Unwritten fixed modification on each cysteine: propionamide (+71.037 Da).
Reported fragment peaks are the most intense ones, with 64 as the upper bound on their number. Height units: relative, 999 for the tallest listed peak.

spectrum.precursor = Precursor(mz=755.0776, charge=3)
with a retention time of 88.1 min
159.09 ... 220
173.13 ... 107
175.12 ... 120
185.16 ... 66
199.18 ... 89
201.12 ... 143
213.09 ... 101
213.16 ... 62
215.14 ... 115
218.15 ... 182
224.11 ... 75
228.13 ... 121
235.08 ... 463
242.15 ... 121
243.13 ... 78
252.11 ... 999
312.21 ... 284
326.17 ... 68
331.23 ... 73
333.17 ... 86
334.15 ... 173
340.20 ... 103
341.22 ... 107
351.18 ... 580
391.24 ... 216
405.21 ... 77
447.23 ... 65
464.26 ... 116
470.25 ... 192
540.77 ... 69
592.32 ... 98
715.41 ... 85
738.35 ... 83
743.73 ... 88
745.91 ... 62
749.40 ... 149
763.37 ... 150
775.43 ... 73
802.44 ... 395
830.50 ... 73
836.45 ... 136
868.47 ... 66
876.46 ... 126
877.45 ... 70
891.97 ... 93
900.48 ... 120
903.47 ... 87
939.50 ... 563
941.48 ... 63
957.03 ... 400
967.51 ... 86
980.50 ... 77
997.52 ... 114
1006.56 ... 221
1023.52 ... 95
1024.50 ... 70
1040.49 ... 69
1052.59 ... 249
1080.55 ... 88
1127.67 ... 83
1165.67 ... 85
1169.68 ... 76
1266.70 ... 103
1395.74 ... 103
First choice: NHVIQYLETLLHSQQQLAK
Conf.: secure
Monoisotopic mass: 2262.2121 Da
Matched intensity: 73%
Cleavages seen: 13 of 18
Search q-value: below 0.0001
From protein: Sorting nexin-1 (SNX1, Q05B62)
Protein positions: 491-509
Measured neutral mass: 2262.211 Da
Order taken from the database: N1-H2, Y6-L7, A18-K19
Peak labels:
185.16 → internal VI-CO
201.12 → y2-NH3
213.16 → internal VI
215.14 → internal TL
218.15 → y2
224.11 → a2
235.08 → b2-NH3
242.15 → internal IQ
243.13 → internal LE
252.11 → b2
331.23 → y3
333.17 → b3-H2O
334.15 → b3-NH3
341.22 → internal VIQ
351.18 → b3
405.21 → internal IQY
447.23 → b4-NH3
464.26 → b4
470.25 → y8 2+
540.77 → b9-H2O 2+
592.32 → b5
715.41 → y6
738.35 → b6-NH3
745.91 → y13-H2O 2+
749.40 → parent-NH3 3+
802.44 → y7
836.45 → y14 2+
868.47 → b7
891.97 → y15-NH3 2+
900.48 → y15 2+
939.50 → y8
957.03 → y16 2+
997.52 → b8
1006.56 → y17 2+
1023.52 → b17 2+
1052.59 → y9
1080.55 → b9-H2O
1165.67 → y10
1266.70 → y11
1395.74 → y12

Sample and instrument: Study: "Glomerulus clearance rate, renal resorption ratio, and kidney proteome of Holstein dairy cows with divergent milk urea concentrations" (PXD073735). The sample was taken from Bos taurus. Sample details: strain: German Holstein; material: kidney cortex and medulla; medium: total mixed ration, 15% crude protein. The protein sample was treated with trypsin for digestion. These spectra were measured on Q Exactive HF.